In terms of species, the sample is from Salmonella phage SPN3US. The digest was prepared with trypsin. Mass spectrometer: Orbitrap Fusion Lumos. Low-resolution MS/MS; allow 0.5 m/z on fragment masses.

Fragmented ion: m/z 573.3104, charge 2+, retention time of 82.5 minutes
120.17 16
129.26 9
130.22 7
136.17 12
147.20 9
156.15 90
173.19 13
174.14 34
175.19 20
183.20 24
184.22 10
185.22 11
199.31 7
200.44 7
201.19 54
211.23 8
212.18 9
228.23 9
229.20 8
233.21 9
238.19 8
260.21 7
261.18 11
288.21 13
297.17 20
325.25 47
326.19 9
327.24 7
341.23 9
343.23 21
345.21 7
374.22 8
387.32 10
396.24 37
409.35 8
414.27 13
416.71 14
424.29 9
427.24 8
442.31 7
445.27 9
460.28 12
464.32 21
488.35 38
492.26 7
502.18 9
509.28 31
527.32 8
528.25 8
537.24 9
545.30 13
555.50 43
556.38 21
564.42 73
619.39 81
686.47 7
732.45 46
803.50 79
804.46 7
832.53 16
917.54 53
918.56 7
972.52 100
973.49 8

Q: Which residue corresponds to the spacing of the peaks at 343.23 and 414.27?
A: The residue mass of alanine (A) is 71.04, which matches the gap of 71.04.

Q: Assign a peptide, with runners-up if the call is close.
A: (+42.01)-WNAIMTVLR (85%)

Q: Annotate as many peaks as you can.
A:
175.19: y1
201.19: a1
288.21: y2
325.25: b2-H2O
343.23: b2
387.32: y3
396.24: b3-H2O
414.27: b3
488.35: y4
509.28: b4-H2O
527.32: b4
564.42: p-H2O++
619.39: y5
732.45: y6
803.50: y7
804.46: y7 13C
917.54: y8
918.56: y8 13C

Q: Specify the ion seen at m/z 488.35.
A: m/z 488.35, ion y4, the last 4 residues (TVLR), charge 1+.

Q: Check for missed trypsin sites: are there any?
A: Count: 0.

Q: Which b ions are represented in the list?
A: b2, b3 and b4.

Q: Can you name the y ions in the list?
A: y1, y2, y3, y4, y5, y6, y7 and y8.